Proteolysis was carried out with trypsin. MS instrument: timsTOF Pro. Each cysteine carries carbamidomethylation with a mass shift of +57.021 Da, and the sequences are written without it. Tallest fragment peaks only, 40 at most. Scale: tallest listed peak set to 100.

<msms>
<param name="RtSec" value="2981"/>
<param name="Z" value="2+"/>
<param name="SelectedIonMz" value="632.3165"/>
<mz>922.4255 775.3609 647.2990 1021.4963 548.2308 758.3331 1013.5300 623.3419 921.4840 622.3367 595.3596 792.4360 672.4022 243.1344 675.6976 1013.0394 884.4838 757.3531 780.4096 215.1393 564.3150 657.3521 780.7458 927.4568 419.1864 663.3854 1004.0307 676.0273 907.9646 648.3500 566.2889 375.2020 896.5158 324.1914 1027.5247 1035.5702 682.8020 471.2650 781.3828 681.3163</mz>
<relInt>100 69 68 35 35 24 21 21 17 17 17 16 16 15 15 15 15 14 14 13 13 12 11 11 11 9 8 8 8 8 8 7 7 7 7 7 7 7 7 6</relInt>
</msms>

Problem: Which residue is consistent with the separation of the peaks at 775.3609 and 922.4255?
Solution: Gap 147.0646: phenylalanine (F), residue mass 147.0684.

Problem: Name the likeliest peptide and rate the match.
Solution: ELVFQVEEDR
Confidence: high, 99%
Not ruled out: none in contention

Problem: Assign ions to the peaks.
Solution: {"y3 +EDR": 419.1864, "y4 +E": 548.2308, "y5 +V": 647.2990, "y6 +Q": 775.3609, "y7 +F": 922.4255, "y8 +V": 1021.4963, "b2 +EL": 243.1344, "y6-H2O": 757.3531, "y6-NH3": 758.3331, "b3-H2O": 324.1914, "b4-H2O": 471.2650, "a2": 215.1393, "int(VFQ)": 375.2020}